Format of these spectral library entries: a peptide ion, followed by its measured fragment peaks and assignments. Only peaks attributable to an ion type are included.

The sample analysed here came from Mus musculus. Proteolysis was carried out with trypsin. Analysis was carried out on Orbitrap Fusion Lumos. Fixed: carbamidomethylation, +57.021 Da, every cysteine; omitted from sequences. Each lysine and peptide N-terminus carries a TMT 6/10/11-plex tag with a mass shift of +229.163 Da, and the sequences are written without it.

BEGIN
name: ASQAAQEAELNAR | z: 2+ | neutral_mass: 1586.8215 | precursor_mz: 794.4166
m/z;Relative;Ion
101.07;0.04;Imm-Q
102.05;0.03;Imm-E
112.09;0.05;Imm-R-NH3
157.11;0.04;y1-H2O
158.09;0.13;y1-NH3
175.12;0.48;y1
186.09;0.07;internal NA
200.10;0.07;internal QA
216.10;0.06;internal SQ
228.13;0.06;internal LN
230.17;1.00;whole tag
246.16;0.14;y2
258.11;0.15;internal QE
271.14;0.04;internal QAA
273.21;0.34;a1
287.13;0.10;internal SQA
299.17;0.03;internal LNA
301.21;0.44;b1
311.13;0.03;internal AQE-H2O
329.14;0.11;internal AQE
343.17;0.20;y3-NH3
358.17;0.05;internal SQAA
360.20;0.07;y3
360.24;0.10;a2
388.24;0.24;b2
400.18;0.04;internal AAQE
456.26;0.05;y4-NH3
458.19;0.05;internal QEAE
473.28;0.47;y4
488.30;0.19;a3
498.29;0.04;b3-H2O
516.30;0.44;b3
559.34;0.18;a4
587.33;0.55;b4
602.33;0.07;y5
630.38;0.07;a5
658.37;0.56;b5
673.36;0.39;y6
758.44;0.09;a6
784.39;0.03;y7-H2O
786.43;0.35;b6
802.40;0.13;y7
887.48;0.08;a7
897.46;0.03;b7-H2O
898.45;0.04;b7-NH3
912.45;0.03;y8-H2O
915.47;0.40;b7
930.46;0.10;y8
958.51;0.03;a8
986.51;0.22;b8
1001.50;0.25;y9
1072.54;0.33;y10
1087.56;0.06;a9
1097.54;0.04;b9-H2O
1115.55;0.36;b9
1183.57;0.06;y11-NH3
1200.59;0.11;y11
1228.63;0.07;b10
1269.61;0.03;y12-H2O
1287.63;0.47;y12
1342.68;0.07;b11
END
Conf.: 99%

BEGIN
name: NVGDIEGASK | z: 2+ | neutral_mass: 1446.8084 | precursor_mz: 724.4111
m/z;Relative;Ion
230.17;0.98;whole tag
272.12;0.02;internal VGD
286.14;0.01;internal GDI
316.22;0.14;a1
344.21;0.70;b1
359.25;0.01;y1-NH3
376.28;0.24;y1
415.29;0.26;a2
443.28;0.26;b2
445.30;0.02;y2-H2O
463.31;0.29;y2
500.30;0.12;b3
534.34;0.09;y3
591.37;0.48;y4
598.30;0.05;b4-NH3
615.33;1.00;b4
700.42;0.03;a5
702.40;0.07;y5-H2O
711.39;0.02;b5-NH3
720.41;0.26;y5
728.41;0.16;b5
815.48;0.02;y6-H2O
829.46;0.05;a6
833.49;0.44;y6
857.46;0.24;b6
914.48;0.10;b7
931.49;0.01;y7-NH3
948.52;0.08;y7
957.52;0.08;a8
985.52;0.13;b8
1005.54;0.37;y8
1044.55;0.02;a9
1072.55;0.04;b9
1104.61;0.15;y9
END
Conf.: 99%

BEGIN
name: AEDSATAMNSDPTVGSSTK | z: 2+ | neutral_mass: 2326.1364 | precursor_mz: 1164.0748
m/z;Relative;Ion
230.17;0.94;whole tag
301.21;0.18;b1
376.27;0.39;y1
430.25;0.34;b2
477.32;0.22;y2
545.28;0.73;b3
564.35;0.30;y3
632.31;0.29;b4
675.35;0.20;a5
703.34;0.25;b5
708.41;0.32;y5
786.38;0.20;b6-H2O
804.39;0.32;b6
807.48;0.21;y6
875.43;0.42;b7
1005.58;1.00;y8
1006.48;0.22;b8
1304.55;0.13;b11-H2O
1322.58;0.47;b11
END
Conf.: 99%

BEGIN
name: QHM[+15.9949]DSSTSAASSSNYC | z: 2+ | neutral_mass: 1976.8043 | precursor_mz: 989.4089
m/z;Relative;Ion
133.04;0.09;Imm-C(cam)
179.05;0.84;y1
230.17;0.58;whole tag
330.23;0.16;a1
342.11;0.56;y2
358.23;0.57;b1
365.14;0.07;internal SNY
452.18;0.07;internal SSNY
467.29;0.46;a2
495.29;0.63;b2
560.25;0.15;b8²⁺
578.33;0.11;b3-CH4SO
586.76;0.67;b9-H2O²⁺
595.77;0.15;b9²⁺
631.29;0.17;b10²⁺
642.32;0.17;b3
665.80;0.15;b11-H2O²⁺
693.35;0.61;b4-CH4SO
757.35;0.31;b4
780.38;0.17;b5-CH4SO
844.38;0.18;b5
867.41;0.15;b6-CH4SO
903.42;0.09;a6
931.41;0.29;b6
968.47;0.08;b7-CH4SO
1032.47;0.09;b7
1055.50;0.17;b8-CH4SO
1101.48;1.00;b8-H2O
1119.49;0.14;b8
1126.53;0.25;b9-CH4SO
1162.54;0.09;a9
1172.52;0.09;b9-H2O
1190.53;0.17;b9
1197.57;0.27;b10-CH4SO
1261.57;0.15;b10
END
Conf.: 99%